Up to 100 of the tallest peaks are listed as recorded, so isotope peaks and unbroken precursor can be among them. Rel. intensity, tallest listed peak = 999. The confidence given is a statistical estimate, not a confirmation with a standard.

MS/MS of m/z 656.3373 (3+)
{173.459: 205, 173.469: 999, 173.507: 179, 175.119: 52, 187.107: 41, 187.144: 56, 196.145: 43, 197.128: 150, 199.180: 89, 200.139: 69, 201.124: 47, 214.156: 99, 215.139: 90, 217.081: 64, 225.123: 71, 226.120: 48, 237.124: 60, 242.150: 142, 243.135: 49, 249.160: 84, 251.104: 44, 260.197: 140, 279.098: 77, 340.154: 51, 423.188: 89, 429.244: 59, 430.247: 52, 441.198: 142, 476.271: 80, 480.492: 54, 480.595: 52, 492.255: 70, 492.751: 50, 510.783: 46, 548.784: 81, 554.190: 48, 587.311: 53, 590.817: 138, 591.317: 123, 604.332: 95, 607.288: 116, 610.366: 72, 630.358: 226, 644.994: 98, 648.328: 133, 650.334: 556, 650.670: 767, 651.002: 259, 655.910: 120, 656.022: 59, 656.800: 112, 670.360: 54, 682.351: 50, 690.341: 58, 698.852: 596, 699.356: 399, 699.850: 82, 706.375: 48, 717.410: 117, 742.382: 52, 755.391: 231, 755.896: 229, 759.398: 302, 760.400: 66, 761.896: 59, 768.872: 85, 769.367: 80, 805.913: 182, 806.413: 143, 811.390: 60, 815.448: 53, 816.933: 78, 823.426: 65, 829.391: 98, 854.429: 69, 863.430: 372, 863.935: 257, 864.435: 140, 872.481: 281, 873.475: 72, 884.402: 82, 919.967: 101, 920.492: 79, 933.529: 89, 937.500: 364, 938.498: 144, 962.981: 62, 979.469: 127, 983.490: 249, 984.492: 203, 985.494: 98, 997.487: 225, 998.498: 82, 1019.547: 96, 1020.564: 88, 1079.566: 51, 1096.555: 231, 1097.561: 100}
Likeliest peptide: QLDTLTN[Deamidated]DKGYLQSELK
Confidence in the match: 0.99
Mods: deamidation on N7
Chemical formula: C85H139N21O32
Calculated monoisotopic mass: 1965.9895 Da
Mass error: +0.3 ppm
Backbone bonds with an ion: 12 of 16
Measured neutral mass: 1965.990 Da
Order not fixed by the main ion series: D8-K9, G10-Y11, S14-E15, L16-K17
Assignments: parent-NH3 3+ = 650.670; y12 2+ = 698.852; parent-H2O 3+ = 650.334; y12 2+ 13C = 699.356; y15 2+ = 863.430; y8 = 937.500; parent-NH3 3+ 13C = 651.002; y15 2+ 13C = 863.935; y13 2+ = 755.391; y13 2+ 13C = 755.896; y14 2+ = 805.913; TL-H2O internal = 197.128; y8 13C = 938.498; y14 2+ 13C = 806.413; b4-NH3 = 441.198; b2 = 242.150; y2 = 260.197; y15 2+ 13C2 = 864.435; y10 2+ = 590.817; y11 2+ = 648.328; y10 2+ 13C = 591.317; y6 = 717.410; y16 2+ = 919.967; a2 = 214.156; y5 = 604.332; TL internal = 215.139; b8-H2O = 884.402; y4 = 476.271; b2-NH3 = 225.123; y15-H2O 2+ = 854.429; DT internal = 217.081; y12-NH3 2+ = 690.341; TL-CO internal = 187.144; y5-NH3 = 587.311; b3-NH3 = 340.154; EL internal = 243.135

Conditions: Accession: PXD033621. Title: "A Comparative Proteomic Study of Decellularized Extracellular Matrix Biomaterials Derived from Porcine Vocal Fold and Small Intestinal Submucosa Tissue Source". The analysed material came from Sus scrofa. Sample details: material: vocal fold; treatment: native (not decellularized). The digestion used trypsin. Instrument used: Orbitrap Fusion.